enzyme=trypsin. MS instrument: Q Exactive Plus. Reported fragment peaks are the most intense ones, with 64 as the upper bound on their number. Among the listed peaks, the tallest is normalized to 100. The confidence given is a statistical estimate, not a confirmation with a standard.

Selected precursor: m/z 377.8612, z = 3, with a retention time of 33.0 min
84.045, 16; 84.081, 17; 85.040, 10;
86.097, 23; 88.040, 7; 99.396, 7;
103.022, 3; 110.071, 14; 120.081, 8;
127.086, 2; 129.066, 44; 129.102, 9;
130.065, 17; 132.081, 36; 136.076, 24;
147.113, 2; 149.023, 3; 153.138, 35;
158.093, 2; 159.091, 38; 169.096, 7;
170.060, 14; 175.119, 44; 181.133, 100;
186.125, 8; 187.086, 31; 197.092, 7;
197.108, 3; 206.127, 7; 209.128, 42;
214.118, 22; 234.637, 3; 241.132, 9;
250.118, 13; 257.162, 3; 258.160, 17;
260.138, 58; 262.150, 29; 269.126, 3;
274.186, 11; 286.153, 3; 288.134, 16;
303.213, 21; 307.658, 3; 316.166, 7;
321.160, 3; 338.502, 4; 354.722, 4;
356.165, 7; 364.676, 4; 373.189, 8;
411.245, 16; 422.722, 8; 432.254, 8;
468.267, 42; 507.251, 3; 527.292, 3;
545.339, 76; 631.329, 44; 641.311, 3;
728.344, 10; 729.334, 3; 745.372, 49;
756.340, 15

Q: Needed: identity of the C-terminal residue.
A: R, that is, arginine.

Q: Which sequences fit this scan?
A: TWVNYGHVR - confident, 99%

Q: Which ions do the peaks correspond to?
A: 175.119 is y_1 | 274.186 is y_2 | 411.245 is y_3 | 206.127 is y_3++ | 468.267 is y_4 | 234.637 is y_4++ | 631.329 is y_5 | 316.166 is y_5++ | 745.372 is y_6 | 373.189 is y_6++ | 422.722 is y_7++ | 288.134 is b_2 | 158.093 is y_1-NH3 | 257.162 is y_2-NH3 | 307.658 is y_5-NH3++ | 728.344 is y_6-NH3 | 364.676 is y_6-NH3++ | 507.251 is y_8-NH3++ | 260.138 is a_2 | 110.071 is Imm-H | 136.076 is Imm-Y | 159.091 is Imm-W

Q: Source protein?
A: LOC414586 protein (LOC414586, Q6NTJ6), residues 789 to 797; the same sequence is also encoded elsewhere (other genes: 1).